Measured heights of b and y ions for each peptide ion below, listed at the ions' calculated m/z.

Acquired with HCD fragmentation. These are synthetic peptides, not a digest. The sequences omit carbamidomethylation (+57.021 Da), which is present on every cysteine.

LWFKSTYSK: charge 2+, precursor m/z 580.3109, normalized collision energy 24
<pre>
{147.113, 7} [y1+]
{234.145, 8} [y2+]
{300.171, 54} [b2+]
{397.208, 2} [y3+]
{430.729, 10} [y7++]
{447.239, 6} [b3+]
{498.256, 4} [y4+]
{523.769, 44} [y8++]
{575.334, 2} [b4+]
{585.288, 23} [y5+]
{713.383, 20} [y6+]
{763.414, 1} [b6+]
{860.451, 100} [y7+]
{926.477, 4} [b7+]
{1013.509, 5} [b8+]
{1046.531, 6} [y8+]
</pre>

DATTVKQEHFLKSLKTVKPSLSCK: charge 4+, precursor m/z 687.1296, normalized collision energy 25
<pre>
{685.725, 100} [b18+++]
{691.344, 75} [y6+]
{753.428, 25} [y19+++]
{820.133, 25} [y21+++]
</pre>

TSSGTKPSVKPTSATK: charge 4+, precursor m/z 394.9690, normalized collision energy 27
<pre>
{147.113, 14} [y1+]
{189.087, 27} [b2+]
{248.160, 7} [y2+]
{302.669, 43} [y6++]
{319.198, 4} [y3+]
{333.140, 2} [b4+]
{339.198, 16} [y10+++]
{366.716, 8} [y7++]
{381.896, 2} [y11+++]
{406.230, 9} [y4+]
{415.578, 4} [y12+++]
{416.250, 2} [y8++]
{434.586, 24} [y13+++]
{459.766, 9} [y9++]
{463.596, 68} [y14+++]
{487.269, 5} [b10++]
{492.607, 44} [y15+++]
{507.277, 13} [y5+]
{508.293, 50} [y10++]
{562.283, 1} [b6+]
{572.340, 8} [y11++]
{586.320, 11} [b12++]
{604.330, 100} [y6+]
{622.864, 6} [y12++]
{651.375, 20} [y13++]
{665.354, 2} [b14++]
{694.891, 3} [y14++]
{732.425, 8} [y7+]
{746.368, 1} [b8+]
{831.493, 2} [y8+]
{918.525, 3} [y9+]
{1015.578, 9} [y10+]
</pre>

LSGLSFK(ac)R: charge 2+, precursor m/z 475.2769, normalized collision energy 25
<pre>
{175.119, 4} [y1+]
{201.123, 37} [b2+]
{258.145, 17} [b3+]
{290.166, 2} [y4++]
{345.224, 4} [y2+]
{346.708, 3} [y5++]
{371.229, 8} [b4+]
{375.219, 4} [y6++]
{418.735, 10} [y7++]
{458.261, 2} [b5+]
{492.293, 18} [y3+]
{579.325, 87} [y4+]
{692.409, 13} [y5+]
{749.430, 100} [y6+]
{836.462, 70} [y7+]
</pre>

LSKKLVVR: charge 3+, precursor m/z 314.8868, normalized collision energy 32
<pre>
{175.119, 37} [y1+]
{201.123, 1} [b2+]
{274.187, 23} [y2+]
{307.721, 4} [y5++]
{371.769, 6} [y6++]
{373.256, 38} [y3+]
{415.285, 8} [y7++]
{457.313, 6} [b4+]
{486.340, 83} [y4+]
{614.435, 100} [y5+]
</pre>

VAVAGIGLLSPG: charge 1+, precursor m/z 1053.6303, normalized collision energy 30
<pre>
{171.113, 16} [b2+]
{173.092, 30} [y2+]
{260.124, 19} [y3+]
{270.181, 24} [b3+]
{341.218, 61} [b4+]
{398.240, 72} [b5+]
{511.324, 81} [b6+]
{543.314, 3} [y6+]
{568.345, 100} [b7+]
{681.429, 98} [b8+]
{794.513, 25} [b9+]
{881.545, 12} [b10+]
</pre>

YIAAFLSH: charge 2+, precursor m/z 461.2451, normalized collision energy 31
<pre>
{156.077, 81} [y1+]
{243.109, 100} [y2+]
{277.155, 34} [b2+]
{348.192, 12} [b3+]
{356.193, 24} [y3+]
{419.229, 3} [b4+]
{503.261, 22} [y4+]
{574.298, 23} [y5+]
{645.336, 96} [y6+]
{758.420, 9} [y7+]
</pre>